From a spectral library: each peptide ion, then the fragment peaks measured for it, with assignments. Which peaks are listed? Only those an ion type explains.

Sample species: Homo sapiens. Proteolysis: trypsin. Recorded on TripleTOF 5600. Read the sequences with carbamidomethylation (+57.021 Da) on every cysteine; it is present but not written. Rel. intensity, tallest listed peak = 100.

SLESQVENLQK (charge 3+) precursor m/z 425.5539
84.044   13 (Imm-E-18); 86.096   17 (Imm-L/I); 102.054   12 (Imm-E); 129.101   11 (y1-18); 147.109   13 (y1);
173.126   30 (a2); 244.089   11 (internal-EN); 257.161   12 (y2-18); 258.145   26 (y2-17); 275.177   8 (y2);
330.161   25 (b3); 345.141   17 (internal-ESQ); 357.176   8 (internal-QVE); 365.706   10 (y6(2+)); 417.205   10 (b4);
485.262   11 (y4-17); 502.291   61 (y4); 527.248   11 (b5-18); 545.248   41 (b5); 613.326   45 (y5-18);
627.295   12 (b6-17); 631.336   100 (y5); 644.332   15 (b6); 713.385   12 (y6-17); 730.409   32 (y6)
ID confidence: 99%